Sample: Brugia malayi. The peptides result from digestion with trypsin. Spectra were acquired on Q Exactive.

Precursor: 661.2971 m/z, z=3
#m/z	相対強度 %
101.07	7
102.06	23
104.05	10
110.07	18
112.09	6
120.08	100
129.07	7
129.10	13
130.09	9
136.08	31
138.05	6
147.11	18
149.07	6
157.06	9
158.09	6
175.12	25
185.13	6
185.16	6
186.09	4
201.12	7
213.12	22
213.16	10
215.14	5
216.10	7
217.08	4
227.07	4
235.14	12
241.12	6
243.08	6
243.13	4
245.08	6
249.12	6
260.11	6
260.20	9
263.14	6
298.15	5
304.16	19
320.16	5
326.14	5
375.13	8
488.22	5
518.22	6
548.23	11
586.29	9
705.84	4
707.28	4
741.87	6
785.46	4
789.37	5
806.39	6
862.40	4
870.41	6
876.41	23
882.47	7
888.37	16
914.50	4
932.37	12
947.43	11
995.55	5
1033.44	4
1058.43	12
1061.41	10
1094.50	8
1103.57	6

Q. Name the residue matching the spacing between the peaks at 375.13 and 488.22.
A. The difference is 113.09, which corresponds to leucine or isoleucine (L/I), residue mass 113.08.

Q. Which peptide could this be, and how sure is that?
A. MQDIGDVEFASQLEDER
Conf.: 0.99

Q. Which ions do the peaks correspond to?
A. 120.08 -> immonium F | 175.12 -> y(1) | 876.41 -> y(7) | 102.06 -> immonium E | 304.16 -> y(2) | 888.37 -> b(8) | 548.23 -> y(4) | 947.43 -> y(8) | 104.05 -> immonium M | 1094.50 -> y(9) | 375.13 -> b(3) | 101.07 -> immonium Q | 158.09 -> y(1)-NH3 | 243.08 -> b(2)-NH3 | 260.11 -> b(2) | 112.09 -> immonium R-NH3 | 789.37 -> y(6) | 488.22 -> b(4)

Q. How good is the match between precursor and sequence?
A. That is an error of -2.0 ppm, since the calculated m/z is 661.2984.